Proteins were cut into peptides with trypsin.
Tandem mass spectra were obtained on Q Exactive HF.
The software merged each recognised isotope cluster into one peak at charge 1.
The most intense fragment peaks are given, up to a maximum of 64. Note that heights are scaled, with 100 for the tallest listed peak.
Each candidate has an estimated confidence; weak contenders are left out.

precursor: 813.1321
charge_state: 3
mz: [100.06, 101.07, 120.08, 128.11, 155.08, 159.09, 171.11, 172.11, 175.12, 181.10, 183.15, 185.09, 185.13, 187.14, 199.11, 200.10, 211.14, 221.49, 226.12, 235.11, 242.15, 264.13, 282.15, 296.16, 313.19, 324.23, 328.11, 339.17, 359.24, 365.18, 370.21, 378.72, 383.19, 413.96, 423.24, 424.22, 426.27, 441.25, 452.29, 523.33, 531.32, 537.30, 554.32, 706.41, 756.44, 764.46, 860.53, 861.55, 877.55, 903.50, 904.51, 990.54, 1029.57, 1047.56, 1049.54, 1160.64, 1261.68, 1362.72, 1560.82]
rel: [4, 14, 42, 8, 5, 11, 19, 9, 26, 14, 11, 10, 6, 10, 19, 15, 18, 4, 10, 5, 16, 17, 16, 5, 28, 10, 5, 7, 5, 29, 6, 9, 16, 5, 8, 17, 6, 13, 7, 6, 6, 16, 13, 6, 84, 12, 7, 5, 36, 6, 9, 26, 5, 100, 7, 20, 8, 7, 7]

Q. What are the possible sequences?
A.
1. QALQLPLLPTTTIGSFPQTAAIR (confidence 0.99)

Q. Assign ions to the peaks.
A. 1047.56 y10 | 756.44 y7 | 120.08 F immonium | 877.55 b8 | 313.19 b3 | 175.12 y1 | 990.54 y9 | 1160.64 y11 | 171.11 internal IG | 199.11 internal PT | 211.14 internal LP | 424.22 b4-NH3 | 242.15 internal LQ | 537.30 b5-NH3 | 200.10 b2 | 101.07 a1 | 181.10 internal PT-H2O | 554.32 b5 | 441.25 b4 | 764.46 b7 | 183.15 internal LP-CO | 324.23 internal LPL | 226.12 internal PQ | 378.72 y7^2+ | 172.11 a2 | 1261.68 y12 | 423.24 b4-H2O | 860.53 b8-NH3 | 1560.82 y15 | 452.29 internal LQLP | 1362.72 y13 | 531.32 y5 | 903.50 y8 | 426.27 internal ALQL | 370.21 y7-NH3^2+ | 185.13 internal AL | 296.16 b3-NH3 | 235.11 internal SF | 359.24 y3

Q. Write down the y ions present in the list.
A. y1, y3, y5, y7, y8, y9, y10, y11, y12, y13 and y15.

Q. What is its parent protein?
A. 5-methyltetrahydropteroyltriglutamate--homocysteine methyltransferase (metE, Q0K0V6), residues 420 to 442.

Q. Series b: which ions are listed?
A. b2, b3, b4, b5, b7 and b8.

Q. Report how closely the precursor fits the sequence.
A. Calculated m/z: 813.1320; error: +0.2 ppm.